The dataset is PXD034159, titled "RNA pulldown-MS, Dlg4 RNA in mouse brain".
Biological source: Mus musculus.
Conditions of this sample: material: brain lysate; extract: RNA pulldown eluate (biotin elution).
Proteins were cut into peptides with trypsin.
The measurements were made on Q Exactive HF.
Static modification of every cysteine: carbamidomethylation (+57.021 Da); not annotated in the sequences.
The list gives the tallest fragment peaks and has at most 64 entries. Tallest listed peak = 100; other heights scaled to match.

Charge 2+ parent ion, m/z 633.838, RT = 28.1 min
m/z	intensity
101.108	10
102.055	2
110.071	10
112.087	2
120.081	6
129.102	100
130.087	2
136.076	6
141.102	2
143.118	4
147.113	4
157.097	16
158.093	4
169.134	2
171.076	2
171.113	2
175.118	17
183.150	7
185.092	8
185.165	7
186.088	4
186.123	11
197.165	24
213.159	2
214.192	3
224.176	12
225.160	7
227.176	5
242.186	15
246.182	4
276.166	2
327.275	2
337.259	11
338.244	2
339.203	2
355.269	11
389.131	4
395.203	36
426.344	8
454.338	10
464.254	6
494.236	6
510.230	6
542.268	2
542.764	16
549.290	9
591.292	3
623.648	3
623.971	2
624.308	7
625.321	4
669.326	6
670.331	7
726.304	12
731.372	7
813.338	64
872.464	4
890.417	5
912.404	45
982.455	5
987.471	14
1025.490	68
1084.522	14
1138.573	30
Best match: KLLVSSEDYGR
ID confidence: very strong, 99%
Formula: C55H91N15O19
Share of listed intensity explained: 55%
Bonds covered: 8 of 10
Organism: Mus musculus
Observed mass: 1265.661 Da
Stretches of unproven order: S6-E7, Y9-G10
Fragment assignments:
1025.490,y9
813.338,y7
912.404,y8
395.203,y3
1138.573,y10
175.118,y1
242.186,b2
224.176,b2-18
726.304,y6
355.269,b3
337.259,b3-18
101.108,a1
454.338,b4
426.344,a4
185.165,LV-28 internal
225.160,b2-17
136.076,Imm-Y
510.230,y4
227.176,LL internal
625.321,precursor-17(2+)
158.093,y1-17
872.464,b8
214.192,a2
338.244,b3-17
102.055,Imm-E
327.275,a3
112.087,Imm-R-17
213.159,LV internal